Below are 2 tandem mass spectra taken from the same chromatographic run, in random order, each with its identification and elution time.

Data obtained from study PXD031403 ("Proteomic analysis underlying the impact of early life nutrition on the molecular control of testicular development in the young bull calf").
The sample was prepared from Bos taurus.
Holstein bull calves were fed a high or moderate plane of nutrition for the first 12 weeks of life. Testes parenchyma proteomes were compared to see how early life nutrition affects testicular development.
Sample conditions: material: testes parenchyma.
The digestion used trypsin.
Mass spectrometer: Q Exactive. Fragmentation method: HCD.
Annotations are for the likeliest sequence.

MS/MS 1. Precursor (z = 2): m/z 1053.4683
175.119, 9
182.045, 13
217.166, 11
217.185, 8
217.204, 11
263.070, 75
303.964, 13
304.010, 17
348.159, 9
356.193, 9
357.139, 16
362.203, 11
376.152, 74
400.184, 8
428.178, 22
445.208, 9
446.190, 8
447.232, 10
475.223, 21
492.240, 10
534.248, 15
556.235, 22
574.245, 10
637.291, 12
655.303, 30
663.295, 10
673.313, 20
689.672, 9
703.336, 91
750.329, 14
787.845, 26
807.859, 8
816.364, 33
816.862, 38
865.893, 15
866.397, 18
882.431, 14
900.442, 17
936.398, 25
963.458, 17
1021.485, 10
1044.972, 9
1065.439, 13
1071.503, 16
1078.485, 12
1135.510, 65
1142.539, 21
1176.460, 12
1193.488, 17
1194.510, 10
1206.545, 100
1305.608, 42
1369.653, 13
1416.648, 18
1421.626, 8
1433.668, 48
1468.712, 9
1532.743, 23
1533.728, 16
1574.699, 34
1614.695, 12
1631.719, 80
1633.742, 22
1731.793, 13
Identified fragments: 362.203 = y3 +SQK, 534.248 = y5 +GD, 663.295 = y6 +E, 750.329 = y7 +S, 936.398 = y9 +GE, 1065.439 = y10 +E, 1193.488 = y11 +Q, 1574.699 = y15, 787.845 = y15++, 1631.719 = y16 +G, 816.364 = y16++, 865.893 = y17++ +V, 263.070 = b2 +DM[+15.9949], 376.152 = b3 +I, 475.223 = b4 +V, 1176.460 = y11-NH3, 1614.695 = y16-NH3, 807.859 = y16-NH3++, 348.159 = a3, 1044.972 = parent-NH3++, 356.193 = int. NLQ, 816.862 = y16++ 13C, 866.397 = y17++ 13C
Assignment: DM[+15.9949]IVGPGNLQEGESEGDSQK, probability 99%
Elution time: 44.8 minutes

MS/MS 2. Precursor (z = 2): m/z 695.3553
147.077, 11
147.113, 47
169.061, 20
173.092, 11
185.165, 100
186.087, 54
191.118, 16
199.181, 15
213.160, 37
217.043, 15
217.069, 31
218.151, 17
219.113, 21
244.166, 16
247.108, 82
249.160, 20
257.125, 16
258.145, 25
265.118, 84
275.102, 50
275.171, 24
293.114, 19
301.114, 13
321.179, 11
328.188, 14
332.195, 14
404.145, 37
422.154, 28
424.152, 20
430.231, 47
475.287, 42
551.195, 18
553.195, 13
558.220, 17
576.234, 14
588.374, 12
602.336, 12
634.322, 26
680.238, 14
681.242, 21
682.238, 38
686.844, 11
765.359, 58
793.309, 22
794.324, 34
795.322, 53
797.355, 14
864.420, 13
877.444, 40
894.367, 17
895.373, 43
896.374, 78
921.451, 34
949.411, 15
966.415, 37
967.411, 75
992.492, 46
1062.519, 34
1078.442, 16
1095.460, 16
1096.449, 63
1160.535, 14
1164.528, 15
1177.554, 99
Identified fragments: 147.113 = y1 +K, 275.171 = y2 +Q, 475.287 = y4 +SL, 588.374 = y5 +I, 877.444 = y7 +C[+57.0215]Q[+0.9840], 1062.519 = y9 +GQ, 1177.554 = y10 +D, 213.160 = b2 +LV, 328.188 = b3 +D, 258.145 = y2-NH3, 1160.535 = y10-NH3, 185.165 = a2, 686.844 = parent-NH3++, 301.114 = int. DGQ
Assignment: LVDGQC[+57.0215]Q[+0.9840]ISLQK, probability 98%
Elution time: 48.1 minutes